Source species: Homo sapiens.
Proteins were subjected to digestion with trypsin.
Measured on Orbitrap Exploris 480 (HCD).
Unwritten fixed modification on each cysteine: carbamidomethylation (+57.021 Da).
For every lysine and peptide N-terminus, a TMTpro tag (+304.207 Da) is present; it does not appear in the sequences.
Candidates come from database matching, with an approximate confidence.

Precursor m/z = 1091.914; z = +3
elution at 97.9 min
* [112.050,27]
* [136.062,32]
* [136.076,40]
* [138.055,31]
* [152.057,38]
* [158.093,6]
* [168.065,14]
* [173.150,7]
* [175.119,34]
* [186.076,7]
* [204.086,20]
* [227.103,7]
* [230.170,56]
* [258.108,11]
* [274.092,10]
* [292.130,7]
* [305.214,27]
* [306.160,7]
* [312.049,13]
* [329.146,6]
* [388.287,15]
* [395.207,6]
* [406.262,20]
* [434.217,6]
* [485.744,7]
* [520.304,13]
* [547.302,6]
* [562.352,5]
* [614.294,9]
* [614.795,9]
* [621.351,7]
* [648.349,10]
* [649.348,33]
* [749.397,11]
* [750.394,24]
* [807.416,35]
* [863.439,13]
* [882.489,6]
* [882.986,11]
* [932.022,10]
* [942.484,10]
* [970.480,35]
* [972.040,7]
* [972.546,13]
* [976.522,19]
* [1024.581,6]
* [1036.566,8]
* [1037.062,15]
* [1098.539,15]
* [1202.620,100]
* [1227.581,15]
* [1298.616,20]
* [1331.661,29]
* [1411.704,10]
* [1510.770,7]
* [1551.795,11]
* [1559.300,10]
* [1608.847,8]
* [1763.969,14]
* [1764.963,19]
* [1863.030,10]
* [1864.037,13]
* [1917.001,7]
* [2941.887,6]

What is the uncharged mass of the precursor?
Mass (neutral) 3272.720 Da, computed as (m/z − 1.00728) × 3.

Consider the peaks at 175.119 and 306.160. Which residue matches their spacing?
The step is 131.041; methionine (M) has residue mass 131.040 and matches it.

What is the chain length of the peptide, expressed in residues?
23 residues.

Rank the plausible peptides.
1) TNETGYQEAIVKEPEINTTLQMR (almost certain)

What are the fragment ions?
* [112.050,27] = ?
* [136.062,32] = ?
* [136.076,40] = immonium Y
* [138.055,31] = ?
* [152.057,38] = ?
* [158.093,6] = y1-NH3
* [168.065,14] = ?
* [173.150,7] = ?
* [175.119,34] = y1
* [186.076,7] = ?
* [204.086,20] = ?
* [227.103,7] = internal EP
* [230.170,56] = ?
* [258.108,11] = internal QE
* [274.092,10] = ?
* [292.130,7] = internal YQ
* [305.214,27] = intact tag
* [306.160,7] = y2
* [312.049,13] = ?
* [329.146,6] = internal QEA
* [388.287,15] = ?
* [395.207,6] = ?
* [406.262,20] = b1
* [434.217,6] = y3
* [485.744,7] = ?
* [520.304,13] = b2
* [547.302,6] = y4
* [562.352,5] = internal KE
* [614.294,9] = ?
* [614.795,9] = ?
* [621.351,7] = a3
* [648.349,10] = y5
* [649.348,33] = b3
* [749.397,11] = y6
* [750.394,24] = b4
* [807.416,35] = b5
* [863.439,13] = y7
* [882.489,6] = y12++
* [882.986,11] = y12++ isotope
* [932.022,10] = y13++
* [942.484,10] = a6
* [970.480,35] = b6
* [972.040,7] = b12++
* [972.546,13] = b12++ isotope
* [976.522,19] = y8
* [1024.581,6] = ?
* [1036.566,8] = b13++
* [1037.062,15] = b13++ isotope
* [1098.539,15] = b7
* [1202.620,100] = y10
* [1227.581,15] = b8
* [1298.616,20] = b9
* [1331.661,29] = y11
* [1411.704,10] = b10
* [1510.770,7] = b11
* [1551.795,11] = ?
* [1559.300,10] = ?
* [1608.847,8] = ?
* [1763.969,14] = y12
* [1764.963,19] = y12 isotope
* [1863.030,10] = y13
* [1864.037,13] = y13 isotope
* [1917.001,7] = ?
* [2941.887,6] = ?

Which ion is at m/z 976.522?
m/z 976.522 is identified as y8, representing the last 8 residues (INTTLQMR), charge 1+.

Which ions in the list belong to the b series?
b1, b2, b3, b4, b5, b6, b7, b8, b9, b10, b11, b12 and b13.

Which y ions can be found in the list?
y1, y2, y3, y4, y5, y6, y7, y8, y10, y11, y12 and y13.